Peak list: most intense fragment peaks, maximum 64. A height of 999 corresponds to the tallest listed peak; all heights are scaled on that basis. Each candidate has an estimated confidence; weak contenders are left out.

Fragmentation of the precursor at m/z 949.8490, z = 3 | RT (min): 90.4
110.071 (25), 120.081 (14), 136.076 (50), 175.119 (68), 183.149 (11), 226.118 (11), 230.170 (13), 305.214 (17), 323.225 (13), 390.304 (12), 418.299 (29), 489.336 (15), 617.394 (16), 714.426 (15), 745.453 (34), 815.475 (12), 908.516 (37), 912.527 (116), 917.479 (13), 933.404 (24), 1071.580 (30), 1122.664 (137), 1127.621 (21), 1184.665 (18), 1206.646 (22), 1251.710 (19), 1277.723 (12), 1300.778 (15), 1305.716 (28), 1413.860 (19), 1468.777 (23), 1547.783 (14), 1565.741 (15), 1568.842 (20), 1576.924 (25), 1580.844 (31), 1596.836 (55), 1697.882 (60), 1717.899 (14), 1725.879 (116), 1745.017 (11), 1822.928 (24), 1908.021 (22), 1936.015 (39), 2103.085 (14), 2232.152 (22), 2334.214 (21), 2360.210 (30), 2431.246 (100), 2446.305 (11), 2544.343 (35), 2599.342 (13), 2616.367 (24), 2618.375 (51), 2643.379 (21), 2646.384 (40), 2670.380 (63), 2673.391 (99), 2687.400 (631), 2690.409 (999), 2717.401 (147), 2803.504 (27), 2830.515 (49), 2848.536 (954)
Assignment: none found
Neutral mass: 2846.525 Da

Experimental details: Sample: Rattus norvegicus. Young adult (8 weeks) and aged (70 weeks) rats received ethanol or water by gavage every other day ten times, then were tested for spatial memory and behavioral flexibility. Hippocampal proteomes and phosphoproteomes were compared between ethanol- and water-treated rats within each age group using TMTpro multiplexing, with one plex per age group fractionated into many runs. Recorded for this sample: material: hippocampus; time: aged (70 weeks old at start); tmt mix: ethanol gavage and water gavage rats; fraction: 10. Protease: trypsin. Acquisition instrument: Q Exactive HF.